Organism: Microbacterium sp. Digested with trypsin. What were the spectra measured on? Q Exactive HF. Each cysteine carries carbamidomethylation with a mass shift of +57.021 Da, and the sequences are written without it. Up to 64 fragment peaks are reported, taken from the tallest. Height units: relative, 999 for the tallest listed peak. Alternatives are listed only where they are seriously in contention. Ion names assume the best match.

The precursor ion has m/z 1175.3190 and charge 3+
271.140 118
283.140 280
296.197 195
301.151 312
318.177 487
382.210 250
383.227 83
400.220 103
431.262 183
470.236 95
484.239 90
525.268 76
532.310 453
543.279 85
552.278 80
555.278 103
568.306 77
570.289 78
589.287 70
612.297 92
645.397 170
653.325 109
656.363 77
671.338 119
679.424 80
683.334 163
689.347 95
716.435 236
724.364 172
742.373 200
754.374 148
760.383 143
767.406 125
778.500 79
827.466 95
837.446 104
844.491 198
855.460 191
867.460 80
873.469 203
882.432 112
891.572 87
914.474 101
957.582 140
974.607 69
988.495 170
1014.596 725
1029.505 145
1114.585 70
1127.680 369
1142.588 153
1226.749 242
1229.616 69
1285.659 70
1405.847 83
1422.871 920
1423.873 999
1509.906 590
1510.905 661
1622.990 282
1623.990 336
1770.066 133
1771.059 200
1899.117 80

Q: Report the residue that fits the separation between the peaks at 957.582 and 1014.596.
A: The separation is 57.014, consistent with glycine (G) at residue mass 57.021.

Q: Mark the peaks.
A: 318.177: y3 +NGK; 431.262: y4 +I; 532.310: y5 +T; 645.397: y6 +L; 716.435: y7 +A; 844.491: y8 +Q; 957.582: y9 +L; 1014.596: y10 +G; 1127.680: y11 +L; 1226.749: y12 +V; 1422.871: y14 +PV; 1509.906: y15 +S; 1622.990: y16 +L; 1770.066: y17 +F; 301.151: b3 +AQT; 400.220: b4 +V; 689.347: b7 +STT; 760.383: b8 +A; 873.469: b9 +I; 988.495: b10 +D; 1285.659: b13 +PTV; 827.466: y8-NH3; 1405.847: y14-NH3; 283.140: b3-H2O; 382.210: b4-H2O; 570.289: b6-H2O; 671.338: b7-H2O; 742.373: b8-H2O; 855.460: b9-H2O; 271.140: internal-AAQ; 296.197: internal-PVV; 383.227: internal-SPVV; 1423.873: y14 M+1; 1510.905: y15 M+1; 1623.990: y16 M+1; 1771.059: y17 M+1

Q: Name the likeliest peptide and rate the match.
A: AQTVSTTAIDPTVAAGAAQFLSPVVLGLQALTINGK [99%]

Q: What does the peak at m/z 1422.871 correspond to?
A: What appears at m/z 1422.871 is y14, namely the last 14 residues (PVVLGLQALTINGK), charge 1+.